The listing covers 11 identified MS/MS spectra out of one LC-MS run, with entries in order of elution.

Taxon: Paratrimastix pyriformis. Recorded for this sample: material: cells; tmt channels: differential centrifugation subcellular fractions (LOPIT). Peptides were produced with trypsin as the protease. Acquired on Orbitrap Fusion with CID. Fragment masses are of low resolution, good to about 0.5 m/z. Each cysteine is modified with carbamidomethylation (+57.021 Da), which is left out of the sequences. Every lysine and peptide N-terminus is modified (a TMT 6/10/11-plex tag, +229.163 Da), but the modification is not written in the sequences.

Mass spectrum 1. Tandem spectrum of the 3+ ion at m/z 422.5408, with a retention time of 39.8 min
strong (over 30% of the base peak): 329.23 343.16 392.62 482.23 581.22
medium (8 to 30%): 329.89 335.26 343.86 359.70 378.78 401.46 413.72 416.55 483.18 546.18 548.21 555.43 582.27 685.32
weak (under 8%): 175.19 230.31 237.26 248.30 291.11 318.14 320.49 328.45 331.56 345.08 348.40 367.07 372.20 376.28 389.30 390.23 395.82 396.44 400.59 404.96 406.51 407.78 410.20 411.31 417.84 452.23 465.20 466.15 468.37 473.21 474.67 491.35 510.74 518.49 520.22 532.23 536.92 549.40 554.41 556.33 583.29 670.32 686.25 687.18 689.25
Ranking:
1. TCGHVFCR [firm]
PTMs: only the fixed ones; Backbone bonds with an ion: 7 of 7
Peak identities:
y1 175.19
y4^2+ 291.11
y2 335.26
b4^2+ 343.16
y5^2+ 359.70
b5^2+ 392.62
precursor-H2O^3+ 416.55
y7^2+ 468.37
b2-H2O 473.21
y3 482.23
y3 isotope 483.18
b2 491.35
a3 520.22
b7^2+ 546.18
b3 548.21
b3 isotope 549.40
y4 581.22
y4 isotope 582.27
b4 685.32
b4 isotope 686.25

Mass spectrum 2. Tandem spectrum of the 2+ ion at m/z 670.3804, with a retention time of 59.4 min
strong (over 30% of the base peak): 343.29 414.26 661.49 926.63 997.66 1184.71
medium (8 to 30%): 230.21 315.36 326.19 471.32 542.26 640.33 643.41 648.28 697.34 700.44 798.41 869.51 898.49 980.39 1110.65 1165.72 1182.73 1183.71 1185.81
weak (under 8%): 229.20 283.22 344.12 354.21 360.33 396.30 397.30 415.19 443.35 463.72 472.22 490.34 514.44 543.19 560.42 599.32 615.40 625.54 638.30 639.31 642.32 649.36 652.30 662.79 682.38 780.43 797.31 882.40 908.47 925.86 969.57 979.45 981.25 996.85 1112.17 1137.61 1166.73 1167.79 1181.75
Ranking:
1. LQATGPEAPAR [firm]
PTMs: only the fixed ones; Backbone bonds with an ion: 6 of 10
Peak identities:
y2-NH3 229.20
a1 315.36
y3-NH3 326.19
b1 or y3 343.29
y4-H2O 396.30
y4-NH3 397.30
y4 414.26
y4 isotope 415.19
a2 443.35
b2 471.32
b2 isotope 472.22
a3 514.44
b3 542.26
b3 isotope 543.19
a4 615.40
b4-H2O 625.54
y6 640.33
b4 643.41
precursor-H2O^2+ 661.49
b5-H2O 682.38
y7 697.34
b5 700.44
y8 798.41
y9 869.51
a7 898.49
b7-H2O 908.47
b7 926.63
a8 969.57
y10 or b8 997.66
b10 1165.72
b10 isotope 1166.73

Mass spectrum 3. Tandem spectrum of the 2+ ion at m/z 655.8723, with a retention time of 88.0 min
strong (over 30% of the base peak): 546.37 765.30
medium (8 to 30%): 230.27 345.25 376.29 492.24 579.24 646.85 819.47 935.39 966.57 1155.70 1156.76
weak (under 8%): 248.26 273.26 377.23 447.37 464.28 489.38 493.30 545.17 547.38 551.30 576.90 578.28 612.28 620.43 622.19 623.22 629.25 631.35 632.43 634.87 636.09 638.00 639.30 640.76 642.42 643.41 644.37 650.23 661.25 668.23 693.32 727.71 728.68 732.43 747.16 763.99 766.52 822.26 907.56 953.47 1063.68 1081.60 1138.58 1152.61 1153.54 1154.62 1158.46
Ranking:
1. DFSADGLK [firm]
PTMs: only the fixed ones; Backbone bonds with an ion: 7 of 7
Peak identities:
b1 345.25
y1 376.29
y1 isotope 377.23
a2 464.28
y2 489.38
b2 492.24
b2 isotope 493.30
y3 546.37
y3 isotope 547.38
b3 579.24
b4-H2O 632.43
y4-H2O 643.41
precursor-H2O^2+ 646.85
y4 661.25
y5 732.43
b5 765.30
y6 819.47
b6 822.26
a7 907.56
b7 935.39
y7 966.57

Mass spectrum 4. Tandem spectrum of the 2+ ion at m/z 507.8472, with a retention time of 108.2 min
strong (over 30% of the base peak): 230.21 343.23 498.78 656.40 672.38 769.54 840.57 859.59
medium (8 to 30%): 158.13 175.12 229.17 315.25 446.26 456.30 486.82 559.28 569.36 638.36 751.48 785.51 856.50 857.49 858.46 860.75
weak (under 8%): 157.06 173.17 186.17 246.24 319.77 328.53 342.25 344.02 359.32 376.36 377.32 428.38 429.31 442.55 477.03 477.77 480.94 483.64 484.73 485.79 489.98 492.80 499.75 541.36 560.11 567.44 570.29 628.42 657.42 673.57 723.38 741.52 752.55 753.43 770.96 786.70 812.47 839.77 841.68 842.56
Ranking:
1. LLLSIAR [firm]
PTMs: only the fixed ones; Backbone bonds with an ion: 6 of 6
Peak identities:
y1-H2O 157.06
y1-NH3 158.13
y1 175.12
y2-NH3 229.17
y2 246.24
a1 315.25
y3-NH3 342.25
b1 343.23
y3 359.32
y4 446.26
b2 456.30
precursor-H2O^2+ 498.78
y5 559.28
y5 isotope 560.11
b3 569.36
b3 isotope 570.29
a4 628.42
b4-H2O 638.36
b4 656.40
b4 isotope 657.42
y6 672.38
y6 isotope 673.57
a5 741.52
b5-H2O 751.48
b5-H2O isotope 752.55
b5 769.54
b6 840.57
b6 isotope 841.68

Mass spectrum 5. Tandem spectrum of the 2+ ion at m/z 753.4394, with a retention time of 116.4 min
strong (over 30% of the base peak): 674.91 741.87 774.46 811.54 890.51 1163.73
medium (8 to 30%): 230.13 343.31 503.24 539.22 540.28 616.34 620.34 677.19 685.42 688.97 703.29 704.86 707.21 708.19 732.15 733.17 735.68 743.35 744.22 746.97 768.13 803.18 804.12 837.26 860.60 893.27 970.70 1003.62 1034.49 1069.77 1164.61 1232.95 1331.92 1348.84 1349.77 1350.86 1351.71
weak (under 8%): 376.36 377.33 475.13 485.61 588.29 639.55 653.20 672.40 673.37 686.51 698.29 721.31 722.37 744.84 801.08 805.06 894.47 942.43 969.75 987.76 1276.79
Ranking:
1. LCLSAPVVYVR [firm]
PTMs: only the fixed ones; Backbone bonds with an ion: 9 of 10
Peak identities:
b1 343.31
a2 475.13
b2 503.24
a3 588.29
b3 616.34
b4-H2O 685.42
b4 703.29
b5 774.46
y8 890.51
a7 942.43
b7 970.70
y9 1003.62
b8 1069.77
y10 1163.73
y10 isotope 1164.61
b9 1232.95
b10 1331.92

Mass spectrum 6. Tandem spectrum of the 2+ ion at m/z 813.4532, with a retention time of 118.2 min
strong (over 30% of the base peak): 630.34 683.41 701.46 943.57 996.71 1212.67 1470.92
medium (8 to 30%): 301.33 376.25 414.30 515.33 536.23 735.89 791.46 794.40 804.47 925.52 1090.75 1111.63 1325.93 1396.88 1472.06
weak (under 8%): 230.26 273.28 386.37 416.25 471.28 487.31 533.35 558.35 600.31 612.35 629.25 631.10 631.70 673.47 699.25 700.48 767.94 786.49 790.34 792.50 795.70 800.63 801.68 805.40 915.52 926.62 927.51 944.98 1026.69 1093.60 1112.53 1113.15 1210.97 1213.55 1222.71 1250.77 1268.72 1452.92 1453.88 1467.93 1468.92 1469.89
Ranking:
1. ALTDALEFCK [firm]
PTMs: only the fixed ones; Backbone bonds with an ion: 8 of 9
Peak identities:
a1 273.28
b1 301.33
y1 376.25
a2 386.37
b2 414.30
a3 487.31
b3 515.33
y2 536.23
b4-H2O 612.35
b4 630.34
a5 673.47
y3 683.41
b5 701.46
a6 786.49
y4-H2O 794.40
precursor-H2O^2+ 804.47
a7 915.52
y5 925.52
y5 isotope 926.62
b7 943.57
y6 996.71
b8 1090.75
y7-H2O 1093.60
y7 1111.63
y7 isotope 1112.53
y8 1212.67
y8 isotope 1213.55
a9 1222.71
b9 1250.77
y9 1325.93

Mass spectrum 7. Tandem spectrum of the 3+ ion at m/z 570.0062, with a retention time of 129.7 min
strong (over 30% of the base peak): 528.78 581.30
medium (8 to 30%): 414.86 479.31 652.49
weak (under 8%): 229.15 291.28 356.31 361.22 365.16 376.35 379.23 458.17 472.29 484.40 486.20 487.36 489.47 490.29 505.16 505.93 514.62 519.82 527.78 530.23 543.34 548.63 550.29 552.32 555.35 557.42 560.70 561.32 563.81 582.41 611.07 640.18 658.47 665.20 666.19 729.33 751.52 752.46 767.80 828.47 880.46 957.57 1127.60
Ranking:
1. MPLSAVEVAPPLVR [firm]
PTMs: only the fixed ones; Backbone bonds with an ion: 5 of 13
Peak identities:
y5^2+ 291.28
y7^2+ 376.35
b6^2+ 414.86
b7^2+ 479.31
b8^2+ 528.78
b9-H2O^2+ 555.35
y5 581.30
y5 isotope 582.41
y6 652.49
b5 729.33
y7 751.52
y7 isotope 752.46
b6 828.47
y8 880.46
b7 957.57

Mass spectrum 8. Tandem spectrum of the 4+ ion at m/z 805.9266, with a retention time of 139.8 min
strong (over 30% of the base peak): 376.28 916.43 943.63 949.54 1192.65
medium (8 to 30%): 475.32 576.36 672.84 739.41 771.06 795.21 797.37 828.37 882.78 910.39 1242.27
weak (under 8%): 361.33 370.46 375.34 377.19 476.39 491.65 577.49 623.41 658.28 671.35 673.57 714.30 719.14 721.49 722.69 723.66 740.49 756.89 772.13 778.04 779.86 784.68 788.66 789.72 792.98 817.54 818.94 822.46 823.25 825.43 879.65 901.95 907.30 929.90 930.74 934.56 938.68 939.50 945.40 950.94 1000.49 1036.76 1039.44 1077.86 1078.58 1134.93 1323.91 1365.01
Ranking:
1. IAQELSEMNVTINEHTDLDVYTVK [good]
PTMs: only the fixed ones; Backbone bonds with an ion: 7 of 23
Peak identities:
y1 376.28
y1 isotope 377.19
y2 475.32
y2 isotope 476.39
y3 576.36
y3 isotope 577.49
b4 671.35
b10^2+ 672.84
y4-H2O 721.49
y4-H2O isotope 722.69
y4 739.41
y4 isotope 740.49
b12-H2O^2+ 771.06
b13-H2O^2+ or b13-NH3^2+ 828.37
b7 1000.49

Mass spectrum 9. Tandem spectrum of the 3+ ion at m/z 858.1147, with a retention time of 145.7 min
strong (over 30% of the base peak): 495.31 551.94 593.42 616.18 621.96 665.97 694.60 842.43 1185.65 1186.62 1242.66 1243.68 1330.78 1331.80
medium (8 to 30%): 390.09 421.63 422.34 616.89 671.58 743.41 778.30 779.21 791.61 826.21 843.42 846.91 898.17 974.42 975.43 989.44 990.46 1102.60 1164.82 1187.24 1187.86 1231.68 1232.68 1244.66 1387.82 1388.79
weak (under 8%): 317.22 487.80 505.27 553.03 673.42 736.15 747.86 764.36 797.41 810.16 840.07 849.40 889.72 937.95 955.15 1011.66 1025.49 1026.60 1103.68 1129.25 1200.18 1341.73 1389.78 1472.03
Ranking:
1. DNGVQVFIEVGPNPVLCGMAAR [firm]
PTMs: only the fixed ones; Backbone bonds with an ion: 10 of 21
Peak identities:
y9^2+ 487.80
b7^2+ 495.31
y5 505.27
b8^2+ 551.94
y11^2+ 593.42
y12^2+ 621.96
b10^2+ 665.97
y13^2+ 671.58
b11^2+ 694.60
y14^2+ 736.15
b5 743.41
y7 778.30
y7 isotope 779.21
b6 842.43
b6 isotope 843.42
b15^2+ 898.17
y9 974.42
y9 isotope 975.43
b7 989.44
b7 isotope 990.46
b17-H2O^2+ 1025.49
b8 1102.60
b8 isotope 1103.68
y11 1185.65
y11 isotope 1186.62
b9 1231.68
b9 isotope 1232.68
y12 1242.66
b10 1330.78
b10 isotope 1331.80
y13 1341.73
b11 1387.82
b11 isotope 1388.79

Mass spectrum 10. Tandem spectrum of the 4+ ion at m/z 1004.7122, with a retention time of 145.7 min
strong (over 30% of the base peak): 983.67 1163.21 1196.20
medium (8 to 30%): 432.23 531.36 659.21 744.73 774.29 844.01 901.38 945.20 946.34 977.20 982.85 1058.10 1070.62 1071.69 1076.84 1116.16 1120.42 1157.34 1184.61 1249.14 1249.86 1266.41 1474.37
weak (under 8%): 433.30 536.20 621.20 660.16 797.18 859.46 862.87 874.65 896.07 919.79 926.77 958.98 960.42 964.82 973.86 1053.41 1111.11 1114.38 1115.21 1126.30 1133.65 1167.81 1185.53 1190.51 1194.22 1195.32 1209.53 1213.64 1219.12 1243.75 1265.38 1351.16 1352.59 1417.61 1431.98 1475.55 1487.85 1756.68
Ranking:
1. LYDHLFM[Oxidation]HEDPNEVEDWLGDMNPNSLQVCPR [firm]
PTMs: oxidation on M7; Backbone bonds with an ion: 12 of 30
Peak identities:
y3 432.23
y3 isotope 433.30
y4 531.36
b3 621.20
y5 659.21
y5 isotope 660.16
b10^2+ 774.29
b18^3+ 844.01
y7 859.46
b20^3+ 901.38
b21^3+ or y24-H2O^3+ 945.20
b22^3+ 982.85
b15^2+ 1058.10
y9 1070.62
y9 isotope 1071.69
y10 1184.61
y10 isotope 1185.53
b29^3+ 1249.14
b18^2+ 1265.38
b20^2+ 1351.16
y13 1487.85

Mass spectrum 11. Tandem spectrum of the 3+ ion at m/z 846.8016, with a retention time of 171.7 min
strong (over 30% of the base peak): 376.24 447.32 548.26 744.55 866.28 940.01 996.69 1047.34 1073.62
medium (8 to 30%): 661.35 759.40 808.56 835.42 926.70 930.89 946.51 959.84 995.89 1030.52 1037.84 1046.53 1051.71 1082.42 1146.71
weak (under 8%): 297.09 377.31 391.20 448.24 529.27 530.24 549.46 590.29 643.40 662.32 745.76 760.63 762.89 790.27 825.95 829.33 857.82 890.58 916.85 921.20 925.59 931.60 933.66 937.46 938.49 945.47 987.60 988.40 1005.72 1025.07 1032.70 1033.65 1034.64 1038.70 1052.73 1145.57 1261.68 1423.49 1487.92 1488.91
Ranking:
1. VSITEWSIDNINEFLTAK [firm]
PTMs: only the fixed ones; Backbone bonds with an ion: 12 of 17
Peak identities:
y1 376.24
y1 isotope 377.31
y2 447.32
y2 isotope 448.24
b3 529.27
y3 548.26
y4-H2O 643.40
y4 661.35
y4 isotope 662.32
b11^2+ 744.55
b5 759.40
y5 808.56
b13^2+ 866.28
y13^2+ 890.58
b14-H2O^2+ or b14-NH3^2+ 930.89
y6 937.46
b6 945.47
b15^2+ 995.89
y15^2+ 1005.72
b7 1032.70
y7-H2O 1033.65
y7-H2O isotope 1034.64
b16-H2O^2+ 1037.84
b16^2+ 1046.53
y7 1051.71
y7 isotope 1052.73
b17^2+ 1082.42
b8 1145.57
y8-H2O 1146.71
y9-NH3 1261.68
b11 1487.92